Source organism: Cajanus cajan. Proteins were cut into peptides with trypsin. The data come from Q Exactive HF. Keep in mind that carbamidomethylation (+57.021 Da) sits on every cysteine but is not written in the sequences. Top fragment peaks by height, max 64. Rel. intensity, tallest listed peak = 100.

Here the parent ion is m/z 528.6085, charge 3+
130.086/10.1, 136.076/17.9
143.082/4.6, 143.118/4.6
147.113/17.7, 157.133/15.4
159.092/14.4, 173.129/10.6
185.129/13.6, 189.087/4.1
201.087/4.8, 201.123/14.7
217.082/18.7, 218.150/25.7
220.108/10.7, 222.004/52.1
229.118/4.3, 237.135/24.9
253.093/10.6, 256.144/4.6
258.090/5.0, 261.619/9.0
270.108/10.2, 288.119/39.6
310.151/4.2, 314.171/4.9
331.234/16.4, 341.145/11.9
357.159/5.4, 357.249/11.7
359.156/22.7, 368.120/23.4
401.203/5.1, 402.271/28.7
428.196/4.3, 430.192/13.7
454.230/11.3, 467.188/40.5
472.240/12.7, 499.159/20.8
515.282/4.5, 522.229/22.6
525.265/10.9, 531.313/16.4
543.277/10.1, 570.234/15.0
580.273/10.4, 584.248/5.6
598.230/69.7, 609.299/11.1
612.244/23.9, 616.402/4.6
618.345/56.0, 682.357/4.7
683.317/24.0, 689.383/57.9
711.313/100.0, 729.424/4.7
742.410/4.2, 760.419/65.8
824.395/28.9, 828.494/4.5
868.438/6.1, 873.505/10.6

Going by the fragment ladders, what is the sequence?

A precursor at m/z 528.6085 with charge 3+ means a neutral mass of 1582.804 Da.

Here is the y series, read from the C-terminus and starting from water plus a proton (19.018):
y1 147.113: +128.095 = K
y2 218.150: +71.037 = A
y3 331.234: +113.084 = L/I
y4 402.271: +71.037 = A
y5 531.313: +129.042 = E
y6 618.345: +87.032 = S
y7 689.383: +71.038 = A
y8 760.419: +71.036 = A
y9 873.505: +113.086 = L/I
Taking the last y ion from MH+ leaves 710.31 = an open gap

Reading from the N-terminal end, the b series starts at a proton (1.007):
b2 237.135: +236.128 = a mass that would fit H + V
b4 467.188: +230.053 = tentatively D + D
b5 598.230: +131.042 = M
b6 711.313: +113.083 = L/I
b7 824.395: +113.082 = L/I

These steps get as far as [gap 236.128][gap 230.053]MLLAASEALAK, leaving the gaps open. L stands for leucine or isoleucine, which have the same mass.

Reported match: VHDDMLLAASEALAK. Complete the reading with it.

VH accounts for the 236.128 gap (calc. 236.127).
DD accounts for the 230.053 gap (calc. 230.054).
The whole peptide comes to 1582.802 Da, against 1582.804 measured.

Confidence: confident, 99%
What each peak is: y1 (147.11) | y2 (218.15) | y3 (331.23) | y4 (402.27) | y5 (531.31) | y6 (618.35) | y7 (689.38) | y8 (760.42) | y9 (873.51) | b2 (237.14) | b4 (467.19) | b5 (598.23) | b6 (711.31) | b7 (824.40) | y1-NH3 (130.09) | y2-NH3 (201.12) | y8-H2O (742.41) | a5 (570.23) | a6 (683.32) | internal AA (143.08) | internal LA-CO (157.13) | internal LA (185.13) | internal SE-CO (189.09) | internal EA (201.09) | internal SE (217.08) | internal HD (253.09) | internal ASE-H2O (270.11) | internal ASE (288.12) | internal EAL (314.17) | internal AASE (359.16) | internal HDD (368.12) | internal SEAL (401.20) | internal HDDM (499.16)